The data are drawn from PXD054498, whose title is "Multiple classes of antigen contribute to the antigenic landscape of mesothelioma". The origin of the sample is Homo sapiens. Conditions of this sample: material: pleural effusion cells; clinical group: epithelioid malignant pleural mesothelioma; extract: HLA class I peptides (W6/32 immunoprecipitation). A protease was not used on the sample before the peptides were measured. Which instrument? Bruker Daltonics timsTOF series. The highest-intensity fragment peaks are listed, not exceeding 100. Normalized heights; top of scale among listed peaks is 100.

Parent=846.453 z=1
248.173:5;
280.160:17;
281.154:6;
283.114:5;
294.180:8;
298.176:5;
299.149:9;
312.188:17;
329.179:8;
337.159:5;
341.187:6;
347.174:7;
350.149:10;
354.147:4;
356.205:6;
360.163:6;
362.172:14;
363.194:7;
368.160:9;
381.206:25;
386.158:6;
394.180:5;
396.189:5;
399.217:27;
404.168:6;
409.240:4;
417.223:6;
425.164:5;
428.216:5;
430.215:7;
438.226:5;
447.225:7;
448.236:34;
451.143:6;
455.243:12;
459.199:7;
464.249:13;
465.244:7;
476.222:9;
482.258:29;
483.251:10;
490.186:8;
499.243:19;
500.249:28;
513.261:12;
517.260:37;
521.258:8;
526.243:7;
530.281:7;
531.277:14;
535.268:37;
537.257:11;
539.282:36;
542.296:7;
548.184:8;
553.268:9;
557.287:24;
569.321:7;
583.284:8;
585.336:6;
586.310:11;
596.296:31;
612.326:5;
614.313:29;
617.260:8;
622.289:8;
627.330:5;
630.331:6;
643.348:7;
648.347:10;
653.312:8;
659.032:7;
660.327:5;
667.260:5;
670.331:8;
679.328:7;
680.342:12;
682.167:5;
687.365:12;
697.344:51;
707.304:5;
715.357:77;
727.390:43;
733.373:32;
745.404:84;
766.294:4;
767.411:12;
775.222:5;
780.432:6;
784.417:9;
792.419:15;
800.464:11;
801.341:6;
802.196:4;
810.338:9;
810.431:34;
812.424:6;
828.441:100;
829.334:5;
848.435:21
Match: TPLSTGGTL, 99%
Mods: none
Calculated monoisotopic mass: 845.4494 Da
Explained intensity: 54%
Bond coverage: 7 of 8
Order taken from the database: T5-G6
Marked peaks:
y5	448.24
y6	535.27
y7	648.35
y8	745.40
b3	312.19
b4	399.22
b6	557.29
b7	614.31
b8	715.36
y4-H2O	329.18
y6-H2O	517.26
y7-H2O	630.33
y8-H2O	727.39
b4-H2O	381.21
b5-H2O	482.26
b6-H2O	539.28
b7-H2O	596.30
b8-H2O	697.34
a7	586.31
a8	687.37
prec-H2O	828.44
internal-PLS-H2O	280.16
internal-PLS	298.18
internal-PLSTGG	513.26